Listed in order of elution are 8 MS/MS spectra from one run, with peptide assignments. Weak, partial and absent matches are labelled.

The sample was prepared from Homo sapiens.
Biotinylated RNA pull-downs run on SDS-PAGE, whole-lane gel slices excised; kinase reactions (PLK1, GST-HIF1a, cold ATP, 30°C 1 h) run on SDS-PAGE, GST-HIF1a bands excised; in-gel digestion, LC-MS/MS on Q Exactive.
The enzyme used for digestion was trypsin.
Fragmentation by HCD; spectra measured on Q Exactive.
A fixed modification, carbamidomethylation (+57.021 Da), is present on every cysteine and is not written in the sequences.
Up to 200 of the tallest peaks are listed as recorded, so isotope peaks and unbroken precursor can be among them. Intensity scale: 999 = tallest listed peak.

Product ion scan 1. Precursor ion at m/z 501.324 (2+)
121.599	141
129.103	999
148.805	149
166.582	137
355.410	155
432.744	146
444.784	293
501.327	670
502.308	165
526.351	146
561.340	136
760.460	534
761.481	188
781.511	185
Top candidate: KLLSLTQAK 0.60
Measured neutral mass: 1000.633 Da
Peaks accounted for:
129.103	y_1-H2O
760.460	y_7

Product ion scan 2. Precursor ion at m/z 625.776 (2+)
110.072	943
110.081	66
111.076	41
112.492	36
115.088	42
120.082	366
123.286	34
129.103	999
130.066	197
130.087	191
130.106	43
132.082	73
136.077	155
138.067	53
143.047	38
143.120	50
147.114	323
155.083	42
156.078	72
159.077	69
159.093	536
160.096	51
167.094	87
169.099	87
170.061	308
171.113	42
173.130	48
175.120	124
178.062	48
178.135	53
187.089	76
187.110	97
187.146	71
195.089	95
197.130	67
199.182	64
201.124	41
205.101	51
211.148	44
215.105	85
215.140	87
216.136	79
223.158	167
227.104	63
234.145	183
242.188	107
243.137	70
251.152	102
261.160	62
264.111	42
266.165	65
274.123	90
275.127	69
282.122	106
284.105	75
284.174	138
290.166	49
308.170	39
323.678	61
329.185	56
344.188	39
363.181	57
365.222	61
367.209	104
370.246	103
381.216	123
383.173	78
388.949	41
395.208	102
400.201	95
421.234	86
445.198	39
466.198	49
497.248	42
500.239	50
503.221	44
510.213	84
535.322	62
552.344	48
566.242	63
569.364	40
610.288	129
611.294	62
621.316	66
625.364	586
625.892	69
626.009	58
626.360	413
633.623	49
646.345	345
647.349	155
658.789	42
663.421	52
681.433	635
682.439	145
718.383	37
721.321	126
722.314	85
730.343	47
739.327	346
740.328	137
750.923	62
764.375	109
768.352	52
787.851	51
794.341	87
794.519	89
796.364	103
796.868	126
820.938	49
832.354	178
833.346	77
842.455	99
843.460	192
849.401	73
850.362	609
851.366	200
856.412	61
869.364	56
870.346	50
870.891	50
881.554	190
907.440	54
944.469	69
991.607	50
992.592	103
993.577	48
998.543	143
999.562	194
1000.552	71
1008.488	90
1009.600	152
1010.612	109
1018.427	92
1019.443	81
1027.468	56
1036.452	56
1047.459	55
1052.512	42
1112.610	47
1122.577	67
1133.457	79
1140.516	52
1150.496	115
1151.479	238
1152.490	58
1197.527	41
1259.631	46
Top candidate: VDWQ(-nh3)ENDFSK 0.75
Measured neutral mass: 1249.537 Da
Peaks accounted for:
129.103	y_1-H2O
850.362	y_7
159.093	W immonium
120.082	F immonium
739.327	y_6
147.114	y_1
1151.479	y_9
851.366	y_7 13C
130.087	y_1-NH3
234.145	y_2
832.354	y_7-H2O
740.328	y_6 13C
610.288	y_5
721.321	y_6-H2O
381.216	y_3
187.110	a_2
1018.427	y_8-H2O
722.314	y_6-NH3
215.105	b_2
510.213	y_8-NH3++
216.136	y_2-H2O
1133.457	y_9-H2O
383.173	b_3-H2O
833.346	y_7-NH3
611.294	y_5 13C
1152.490	y_9 13C
1036.452	y_8
160.096	W immonium 13C
870.346	b_7
130.106	y_1-H2O 13C

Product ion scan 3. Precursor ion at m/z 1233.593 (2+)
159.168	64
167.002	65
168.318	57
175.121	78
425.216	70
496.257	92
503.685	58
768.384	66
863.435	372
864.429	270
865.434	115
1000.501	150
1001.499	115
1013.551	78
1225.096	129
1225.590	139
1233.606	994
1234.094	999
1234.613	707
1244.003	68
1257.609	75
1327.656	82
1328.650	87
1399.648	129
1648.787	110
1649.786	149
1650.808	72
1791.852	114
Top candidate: TQSSASLAASYAAQQ(deam)HPQAAASYR 0.45 or TQSSASLAASYAAQ(deam)QHPQAAASYR 0.40
Positional isomers that this scan does not fully resolve.
Protein match: RNA-binding protein 14 (RBM14, Q96PK6)
Location: 518-541
Organism: Homo sapiens
Measured neutral mass: 2465.171 Da
Peaks accounted for (best match):
863.435	y_8
1000.501	y_9
1649.786	y_15
1225.590	p-NH3++ 13C
1225.096	p-NH3++
1001.499	y_9 13C
1791.852	y_17
496.257	y_4
1328.650	y_12
175.121	y_1
1257.609	y_11
425.216	y_3

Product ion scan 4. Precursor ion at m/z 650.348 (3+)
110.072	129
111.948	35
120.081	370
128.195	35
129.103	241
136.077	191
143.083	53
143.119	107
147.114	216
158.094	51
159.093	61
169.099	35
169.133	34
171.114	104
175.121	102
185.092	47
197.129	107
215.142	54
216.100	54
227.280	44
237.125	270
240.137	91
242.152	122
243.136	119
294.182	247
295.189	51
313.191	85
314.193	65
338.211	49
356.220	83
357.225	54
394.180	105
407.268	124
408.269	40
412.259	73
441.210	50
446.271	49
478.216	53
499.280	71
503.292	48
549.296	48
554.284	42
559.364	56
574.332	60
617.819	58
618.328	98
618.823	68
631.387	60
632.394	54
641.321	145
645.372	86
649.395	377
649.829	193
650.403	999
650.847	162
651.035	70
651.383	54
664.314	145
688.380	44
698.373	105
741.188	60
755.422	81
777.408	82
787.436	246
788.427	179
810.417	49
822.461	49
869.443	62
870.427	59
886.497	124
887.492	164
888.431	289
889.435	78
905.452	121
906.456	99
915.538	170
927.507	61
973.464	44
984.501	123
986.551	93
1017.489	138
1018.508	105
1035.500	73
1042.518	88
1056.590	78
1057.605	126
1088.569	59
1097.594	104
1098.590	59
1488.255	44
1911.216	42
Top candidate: PSQQIANILDSHAATLNR 0.90
PTMs: none
Formula: C82H137N27O28
Theoretical neutral mass: 1948.0126 Da
Intensity explained: 12%
Cleavages seen: 10 of 17
Protein match: Acetyl-CoA carboxylase 1 (ACACA, Q13085)
Location: 937-954
Organism: Homo sapiens
Measured neutral mass: 1948.022 Da
Termini: one end was not made by the enzyme
Peaks accounted for:
110.072	H immonium
984.501	y_9
698.373	y_13++
1097.594	y_10
175.121	y_1
645.372	y_6
869.443	y_8
574.332	y_5
1098.590	y_10 13C
158.094	y_1-NH3
441.210	b_4
810.417	y_15-NH3++
549.296	y_10++
503.292	y_4
185.092	b_2
554.284	b_5

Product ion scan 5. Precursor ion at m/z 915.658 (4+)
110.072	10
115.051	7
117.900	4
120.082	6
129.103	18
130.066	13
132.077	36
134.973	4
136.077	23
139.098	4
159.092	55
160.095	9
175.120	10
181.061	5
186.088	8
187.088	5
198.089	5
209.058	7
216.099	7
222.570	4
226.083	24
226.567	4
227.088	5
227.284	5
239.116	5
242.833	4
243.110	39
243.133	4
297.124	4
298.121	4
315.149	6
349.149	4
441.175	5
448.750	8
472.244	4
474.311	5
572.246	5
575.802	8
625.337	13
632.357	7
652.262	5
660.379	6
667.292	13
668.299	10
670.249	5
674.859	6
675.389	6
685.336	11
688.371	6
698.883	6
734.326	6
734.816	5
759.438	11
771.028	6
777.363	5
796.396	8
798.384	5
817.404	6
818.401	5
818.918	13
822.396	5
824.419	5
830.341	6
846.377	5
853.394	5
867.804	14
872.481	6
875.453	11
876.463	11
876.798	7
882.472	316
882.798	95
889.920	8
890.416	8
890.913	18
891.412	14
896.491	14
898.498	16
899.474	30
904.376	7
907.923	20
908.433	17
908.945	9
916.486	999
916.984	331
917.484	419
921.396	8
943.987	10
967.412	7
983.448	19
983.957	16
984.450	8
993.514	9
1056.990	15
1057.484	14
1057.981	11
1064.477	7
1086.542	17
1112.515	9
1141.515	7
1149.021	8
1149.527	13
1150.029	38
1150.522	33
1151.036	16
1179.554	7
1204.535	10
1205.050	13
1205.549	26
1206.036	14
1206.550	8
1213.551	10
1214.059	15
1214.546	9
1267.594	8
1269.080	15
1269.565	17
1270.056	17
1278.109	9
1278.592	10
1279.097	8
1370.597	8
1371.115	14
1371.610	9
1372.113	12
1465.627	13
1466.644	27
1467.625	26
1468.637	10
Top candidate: NQSQGYNQWQQGQFWGQKPWSQ(deam)HYHQGYY 0.30 or NQSQGYNQWQQGQFWGQ(deam)KPWSQHYHQGYY 0.25 or NQSQGYNQWQQ(deam)GQFWGQKPWSQHYHQGYY 0.15
Positional isomers that this scan does not fully resolve.
Measured neutral mass: 3658.603 Da
Peaks accounted for (best match):
159.092	W immonium
243.110	b_2
1466.644	y_11
226.083	b_2-NH3
136.077	Y immonium
983.448	y_15++
983.957	y_15++ 13C
1056.990	y_16++
1214.059	y_19++ 13C
1269.080	y_20-NH3++
1057.484	y_16++ 13C
667.292	y_5
1057.981	y_16++ 13C2
1204.535	y_19-H2O++
1213.551	y_19++
110.072	H immonium
668.299	y_5 13C
1112.515	y_17-NH3++
160.095	W immonium 13C
1370.597	y_21++
967.412	y_7
120.082	F immonium
830.341	y_6
853.394	y_13-NH3++
441.175	b_4-NH3
227.088	b_2-NH3 13C

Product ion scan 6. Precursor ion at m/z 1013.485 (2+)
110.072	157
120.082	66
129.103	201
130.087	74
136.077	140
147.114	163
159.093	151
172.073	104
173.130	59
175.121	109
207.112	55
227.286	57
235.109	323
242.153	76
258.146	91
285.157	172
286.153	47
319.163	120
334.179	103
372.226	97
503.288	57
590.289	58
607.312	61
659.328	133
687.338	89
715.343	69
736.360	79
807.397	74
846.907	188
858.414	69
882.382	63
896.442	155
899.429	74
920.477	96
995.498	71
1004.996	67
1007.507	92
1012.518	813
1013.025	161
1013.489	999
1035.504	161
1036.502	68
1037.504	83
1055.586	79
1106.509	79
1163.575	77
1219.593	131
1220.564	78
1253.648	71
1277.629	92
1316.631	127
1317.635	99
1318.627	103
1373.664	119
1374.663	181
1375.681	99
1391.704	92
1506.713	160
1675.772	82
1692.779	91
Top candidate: AYVWDNNKDLAEW(diox)LEK 0.90
PTMs: dioxidation on W13
Formula: C92H132N22O30
Theoretical neutral mass: 2024.9480 Da
Intensity explained: 57%
Cleavages seen: 12 of 15
Protein match: Acetyl-CoA carboxylase 1 (ACACA, Q13085)
Location: 2261-2276
Organism: Homo sapiens
Measured neutral mass: 2024.955 Da
Peaks accounted for:
1013.489	p++
235.109	b_2
129.103	y_1-H2O
846.907	y_13++
1374.663	y_11-NH3
147.114	y_1
1035.504	y_8
1506.713	y_12
896.442	y_14++
159.093	W immonium
136.077	Y immonium
1219.593	b_10
1373.664	y_11-H2O
334.179	b_3
920.477	y_7
1277.629	y_10
1391.704	y_11
258.146	y_2-H2O
1692.779	y_13
687.338	y_11-H2O++
1037.504	y_8 13C2
1675.772	y_13-NH3
736.360	y_5
1106.509	b_9
1163.575	y_9
807.397	y_6
130.087	y_1-NH3
1036.502	y_8 13C
607.312	y_4
590.289	y_4-NH3
207.112	a_2

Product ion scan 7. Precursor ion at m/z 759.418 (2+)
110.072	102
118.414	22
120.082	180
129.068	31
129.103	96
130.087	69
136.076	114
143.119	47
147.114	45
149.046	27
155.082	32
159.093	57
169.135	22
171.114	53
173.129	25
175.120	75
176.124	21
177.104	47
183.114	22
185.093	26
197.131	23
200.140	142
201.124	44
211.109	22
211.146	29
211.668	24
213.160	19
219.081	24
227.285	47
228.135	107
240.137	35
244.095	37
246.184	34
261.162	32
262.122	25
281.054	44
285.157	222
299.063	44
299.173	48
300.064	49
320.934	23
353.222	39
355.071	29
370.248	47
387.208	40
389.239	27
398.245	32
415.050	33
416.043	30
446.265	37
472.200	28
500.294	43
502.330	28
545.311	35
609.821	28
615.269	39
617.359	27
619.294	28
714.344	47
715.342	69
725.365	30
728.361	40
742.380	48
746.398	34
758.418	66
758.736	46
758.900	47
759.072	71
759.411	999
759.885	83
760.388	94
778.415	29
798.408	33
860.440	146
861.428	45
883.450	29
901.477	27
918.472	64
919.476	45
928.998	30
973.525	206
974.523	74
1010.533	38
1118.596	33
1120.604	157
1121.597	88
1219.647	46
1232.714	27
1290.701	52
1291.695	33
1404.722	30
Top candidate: LGNLFLNEDLE(me)VK 0.90
PTMs: methylation on E11
Formula: C69H112N16O22
Theoretical neutral mass: 1516.8137 Da
Intensity explained: 29%
Cleavages seen: 12 of 12
Protein match: Serine/threonine-protein kinase PLK1 (PLK1, P53350)
Location: 179-191
Organism: Homo sapiens
Measured neutral mass: 1516.821 Da
Peaks accounted for:
285.157	b_3
973.525	y_8
120.082	F immonium
1120.604	y_9
860.440	y_7
129.103	y_1-H2O
974.523	y_8 13C
130.087	y_1-NH3
171.114	b_2
143.119	a_2
370.248	a_4
147.114	y_1
545.311	b_5
746.398	y_6
246.184	y_2
398.245	b_4
1404.722	y_12
883.450	b_8-H2O
502.330	y_4
617.359	y_5
901.477	b_8
389.239	y_3

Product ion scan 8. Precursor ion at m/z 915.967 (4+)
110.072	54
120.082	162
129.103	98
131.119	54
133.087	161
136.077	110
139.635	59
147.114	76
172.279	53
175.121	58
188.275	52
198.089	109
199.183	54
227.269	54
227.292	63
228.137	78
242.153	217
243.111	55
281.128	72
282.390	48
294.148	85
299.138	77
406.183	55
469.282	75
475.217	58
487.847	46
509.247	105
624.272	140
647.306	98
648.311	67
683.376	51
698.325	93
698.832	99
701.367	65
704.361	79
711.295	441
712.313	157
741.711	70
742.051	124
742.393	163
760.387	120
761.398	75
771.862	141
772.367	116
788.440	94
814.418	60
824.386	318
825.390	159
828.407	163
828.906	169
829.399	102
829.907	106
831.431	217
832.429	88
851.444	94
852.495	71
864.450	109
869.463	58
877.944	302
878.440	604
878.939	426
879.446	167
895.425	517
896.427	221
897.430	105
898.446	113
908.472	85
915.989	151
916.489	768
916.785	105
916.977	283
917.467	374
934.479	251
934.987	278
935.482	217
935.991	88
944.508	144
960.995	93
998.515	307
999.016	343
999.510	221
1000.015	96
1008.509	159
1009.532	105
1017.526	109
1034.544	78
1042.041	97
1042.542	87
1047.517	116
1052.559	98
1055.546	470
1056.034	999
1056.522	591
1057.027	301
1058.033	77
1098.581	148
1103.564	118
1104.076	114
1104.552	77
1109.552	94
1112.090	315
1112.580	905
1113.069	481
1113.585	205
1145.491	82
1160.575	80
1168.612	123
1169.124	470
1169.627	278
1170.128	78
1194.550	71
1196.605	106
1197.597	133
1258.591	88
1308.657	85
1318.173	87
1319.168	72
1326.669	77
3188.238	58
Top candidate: KEDELNSVDDIHFLVLQN(deam)LIQSTLALSDSQM(ox)K 0.40 or KEDELNSVDDIHFLVLQNLIQ(deam)STLALSDSQM(ox)K 0.40 or KEDELNSVDDIHFLVLQNLIQSTLALSDSQM(ox)K isolated at M+1 0.10
Protein match: General transcription factor 3C polypeptide 1 (GTF3C1, Q12789)
Location: 1414-1445
Organism: Homo sapiens
Measured neutral mass: 3659.839 Da
Peaks accounted for (best match):
1056.034	b_18++
1112.580	b_19++
878.440	b_15++ 13C
895.425	y_8
1169.124	b_20++
711.295	y_6
878.939	b_15++ 13C2
999.016	b_17++ 13C
824.386	y_7
998.515	b_17++
877.944	b_15++
934.987	b_16++ 13C
1169.627	b_20++ 13C
934.479	b_16++
999.510	b_17++ 13C2
896.427	y_8 13C
831.431	y_8-CH4SO
242.153	int(LQ)
935.482	b_16++ 13C2
828.906	b_14++ 13C
879.446	b_15++ 13C3
828.407	b_14++
120.082	F immonium
1008.509	y_9
825.390	y_7 13C
712.313	b_6-NH3
944.508	y_9-CH4SO
771.862	b_13++
624.272	y_5
742.051	b_19+++
760.387	y_7-CH4SO
1103.564	b_19-H2O++
772.367	b_13++ 13C
1047.517	b_18-NH3++
1196.605	y_11
509.247	y_4
897.430	y_8 13C2
698.832	b_12++ 13C
647.306	y_6-CH4SO
129.103	y_1-H2O
1000.015	b_17++ 13C3
1109.552	y_10
851.444	b_22+++
698.325	b_12++
832.429	y_8-CH4SO 13C
935.991	b_16++ 13C3
1258.591	b_11
1318.173	b_23-H2O++
294.148	y_2
1145.491	b_10
1160.575	b_20-NH3++
704.361	b_18+++
228.137	int(LN)
1170.128	b_20++ 13C2
147.114	y_1
648.311	y_6-CH4SO 13C
110.072	H immonium